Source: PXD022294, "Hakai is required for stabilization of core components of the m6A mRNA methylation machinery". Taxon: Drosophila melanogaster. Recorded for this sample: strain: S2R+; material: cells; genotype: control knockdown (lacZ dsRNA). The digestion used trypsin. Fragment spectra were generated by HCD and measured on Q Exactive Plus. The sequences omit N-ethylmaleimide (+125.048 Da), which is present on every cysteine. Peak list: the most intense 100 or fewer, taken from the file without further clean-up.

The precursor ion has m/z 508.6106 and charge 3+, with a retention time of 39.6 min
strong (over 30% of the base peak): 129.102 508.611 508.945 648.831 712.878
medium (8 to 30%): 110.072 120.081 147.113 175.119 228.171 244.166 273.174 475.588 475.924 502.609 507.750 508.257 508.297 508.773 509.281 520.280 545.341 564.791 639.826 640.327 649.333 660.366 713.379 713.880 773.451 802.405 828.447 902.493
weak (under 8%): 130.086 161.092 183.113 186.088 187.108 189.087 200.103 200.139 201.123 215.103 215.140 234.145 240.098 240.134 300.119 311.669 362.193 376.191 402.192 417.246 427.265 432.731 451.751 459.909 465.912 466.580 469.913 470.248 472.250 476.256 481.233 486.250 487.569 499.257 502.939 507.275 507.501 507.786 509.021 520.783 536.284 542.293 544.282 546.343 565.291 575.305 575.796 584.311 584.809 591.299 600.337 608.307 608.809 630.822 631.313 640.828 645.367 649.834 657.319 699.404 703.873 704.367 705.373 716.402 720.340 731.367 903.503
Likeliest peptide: VKEQHELDLREK, 99%
PTMs: none | Molecular formula: C65H110N20O22 | Monoisotopic mass: 1522.8104 Da | Precursor error: -0.3 ppm | Share of listed intensity explained: 69% | Bonds covered: 9 of 11 | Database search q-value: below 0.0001 | Protein: FI01414p (Mtr3, Q9VW53) | Protein positions: 276-287 | Protein's organism: Drosophila melanogaster | Observed mass: 1522.810 Da | Residues whose order the peaks leave open: L9-E11
Ion assignments:
110.072	imm(H)
129.102	y(1)-H2O
130.086	y(1)-NH3
147.113	y(1)
228.171	b(2)
273.174	y(4)++
311.669	b(5)++
376.191	b(6)++
432.731	b(7)++
451.751	y(7)++
475.588	y(11)+++
475.924	y(11)+++ isotope
476.256	y(11)+++ 2nd isotope
502.609	parent-H2O+++
502.939	parent-H2O+++ isotope
508.611	parent+++
508.945	parent+++ isotope
509.281	parent+++ 2nd isotope
520.280	y(8)++
520.783	y(8)++ isotope
545.341	y(4)
546.343	y(4) isotope
575.305	y(9)-H2O++
575.796	y(9)-NH3++
584.311	y(9)++
584.809	y(9)++ isotope
639.826	y(10)-H2O++
640.327	y(10)-H2O++ isotope
640.828	y(10)-H2O++ 2nd isotope
648.831	y(10)++
649.333	y(10)++ isotope
649.834	y(10)++ 2nd isotope
660.366	y(5)
703.873	y(11)-H2O++
704.367	y(11)-NH3++
712.878	y(11)++
713.379	y(11)++ isotope
713.880	y(11)++ 2nd isotope
773.451	y(6)
902.493	y(7)
903.503	y(7) isotope